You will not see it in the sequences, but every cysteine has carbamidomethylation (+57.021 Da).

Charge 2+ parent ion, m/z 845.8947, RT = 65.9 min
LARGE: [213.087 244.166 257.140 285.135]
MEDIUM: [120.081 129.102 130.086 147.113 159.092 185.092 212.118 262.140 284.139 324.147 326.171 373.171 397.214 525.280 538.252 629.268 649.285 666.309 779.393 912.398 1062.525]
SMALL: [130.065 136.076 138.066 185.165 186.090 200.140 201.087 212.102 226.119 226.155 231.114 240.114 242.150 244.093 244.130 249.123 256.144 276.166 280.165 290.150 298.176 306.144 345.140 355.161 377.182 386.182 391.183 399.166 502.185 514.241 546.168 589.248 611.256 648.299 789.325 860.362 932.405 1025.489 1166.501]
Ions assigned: y1 = 147.113 | y2 = 262.140 | y3 = 391.183 | y4 = 538.252 | y5 = 666.309 | y6 = 779.393 | y8 = 1062.525 | b2 = 285.135 | b3 = 386.182 | b4 = 514.241 | b5 = 629.268 | b7 = 912.398 | b8 = 1025.489 | y1-H2O = 129.102 | y1-NH3 = 130.086 | y2-H2O = 244.130 | y3-H2O = 373.171 | y5-H2O = 648.299 | y5-NH3 = 649.285 | b5-H2O = 611.256 | a2 = 257.140 | int(DP-CO) = 185.092 | int(DP) = 213.087 | int(FT-H2O) = 231.114 | int(LQ) = 242.150 | int(QD) = 244.093 | int(FT) = 249.123 | int(PW-CO) = 256.144 | int(PW) = 284.139 | int(TQD) = 345.140 | int(FTQ) = 377.182 | int(DPW) = 399.166 | int(PWLQ) = 525.280 | immonium F = 120.081 | immonium W = 159.092
Candidate sequences:
- HFTQDPWLQFEDK | 0.99
Modifications: none
Chemical formula: C79H107N19O23
Monoisotopic mass: 1689.7787 Da
Matched intensity: 71%
Cleavages seen: 10 of 12
Protein: Cytidylate kinase (cmk, Q73KY7)
Residues: 512-524
Protein's organism: Treponema denticola

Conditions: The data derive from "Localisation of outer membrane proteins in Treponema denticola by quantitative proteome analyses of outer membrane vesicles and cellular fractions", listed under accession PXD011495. The sample was obtained from Treponema denticola ATCC 35405. The sample: strain: ATCC 35405. The enzyme used for digestion was trypsin. The spectra were recorded on Q Exactive.